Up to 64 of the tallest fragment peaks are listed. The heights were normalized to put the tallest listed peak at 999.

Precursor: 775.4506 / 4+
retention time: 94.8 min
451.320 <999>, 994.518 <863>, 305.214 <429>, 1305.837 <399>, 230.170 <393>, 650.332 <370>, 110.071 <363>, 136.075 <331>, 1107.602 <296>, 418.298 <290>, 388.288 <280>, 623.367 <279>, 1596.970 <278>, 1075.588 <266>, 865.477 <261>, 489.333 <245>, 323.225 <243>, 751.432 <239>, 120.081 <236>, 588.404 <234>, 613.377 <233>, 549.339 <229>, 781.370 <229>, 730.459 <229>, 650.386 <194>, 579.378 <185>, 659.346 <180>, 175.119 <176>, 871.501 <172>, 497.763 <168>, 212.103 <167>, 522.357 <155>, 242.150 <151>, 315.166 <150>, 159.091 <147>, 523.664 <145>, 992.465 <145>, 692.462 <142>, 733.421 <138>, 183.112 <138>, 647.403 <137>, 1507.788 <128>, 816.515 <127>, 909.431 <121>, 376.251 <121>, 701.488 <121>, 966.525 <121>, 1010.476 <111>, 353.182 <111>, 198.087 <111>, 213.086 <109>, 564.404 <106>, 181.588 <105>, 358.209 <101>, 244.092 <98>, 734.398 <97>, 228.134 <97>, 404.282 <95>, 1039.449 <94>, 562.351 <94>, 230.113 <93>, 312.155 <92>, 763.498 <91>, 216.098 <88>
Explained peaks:
451.320: y1
305.214: tag ion
1305.837: b7
110.071: imm H
136.075: imm Y
623.367: y3
1596.970: b10
489.333: b2
751.432: y4
120.081: imm F
588.404: b3
613.377: b12+++
730.459: b9++
733.421: y4-H2O
816.515: b5
376.251: b1
701.488: b4
734.398: y4-NH3
Likeliest peptide: (tmtpro)-ALVLN(deam)GK(tmtpro)PGHLQFYSLQGDK(tmtpro), probability 99%
Theoretical neutral mass: 3097.7746 Da
Precursor mass error: -0.4 ppm
Bonds covered: 12 of 19
Protein: WD repeat-containing protein 75 (Wdr75, Q3U821)
Residues: 347-366
Taxon: Mus musculus
Precursor neutral mass: 3097.773 Da
Residues the ladder does not order: G6-K7, P8-G9, L11-Q12, F13-L16, G18-D19

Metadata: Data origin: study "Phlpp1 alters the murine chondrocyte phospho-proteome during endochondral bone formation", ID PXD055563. The sample was taken from Mus musculus. Experimental condition: material: chondrocytes; extract: total protein (unenriched); fraction: 05. The digesting enzyme was trypsin. Acquisition instrument: Orbitrap Fusion Lumos.